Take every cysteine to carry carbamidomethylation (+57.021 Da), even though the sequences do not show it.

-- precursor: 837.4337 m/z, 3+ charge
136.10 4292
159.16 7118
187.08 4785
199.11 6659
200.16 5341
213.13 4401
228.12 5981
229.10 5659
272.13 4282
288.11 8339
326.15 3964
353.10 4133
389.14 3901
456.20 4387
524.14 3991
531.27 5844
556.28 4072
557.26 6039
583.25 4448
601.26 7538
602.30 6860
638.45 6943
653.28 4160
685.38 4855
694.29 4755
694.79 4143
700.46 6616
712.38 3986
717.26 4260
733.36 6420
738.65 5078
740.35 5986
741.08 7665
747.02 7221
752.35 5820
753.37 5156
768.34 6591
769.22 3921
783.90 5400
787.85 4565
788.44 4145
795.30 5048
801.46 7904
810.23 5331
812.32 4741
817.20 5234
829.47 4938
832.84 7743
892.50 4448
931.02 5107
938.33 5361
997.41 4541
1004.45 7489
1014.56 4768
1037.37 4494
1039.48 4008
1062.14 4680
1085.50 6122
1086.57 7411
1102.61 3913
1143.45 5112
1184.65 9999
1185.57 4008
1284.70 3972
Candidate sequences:
  TGETWVETADHVVANVTVQNLVK (confidence 90%)
PTMs: none | Calculated monoisotopic mass: 2509.2813 Da | Share of listed intensity explained: 25% | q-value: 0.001 | Observed mass: 2509.279 Da
Ion assignments: {"y11": 1184.65, "b3": 288.11, "y7": 801.46, "y5": 601.26, "immonium W": 159.16, "y6": 700.46, "y14++": 768.34, "y10": 1085.50, "b5-H2O": 557.26, "y2-H2O": 228.12, "y9": 1014.56, "y11 M+1": 1185.57, "b4": 389.14}

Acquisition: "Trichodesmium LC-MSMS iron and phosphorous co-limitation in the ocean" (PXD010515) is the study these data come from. Biological source: Trichodesmium erythraeum IMS101. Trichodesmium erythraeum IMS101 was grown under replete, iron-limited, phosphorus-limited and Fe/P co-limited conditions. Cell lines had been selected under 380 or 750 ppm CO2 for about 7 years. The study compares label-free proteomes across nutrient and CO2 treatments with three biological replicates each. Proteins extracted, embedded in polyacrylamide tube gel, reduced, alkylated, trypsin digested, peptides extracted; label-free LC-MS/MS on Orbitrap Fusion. Digest: trypsin. Mass spectrometer used: Orbitrap Fusion. Fragment masses are of low resolution, good to about 0.5 m/z.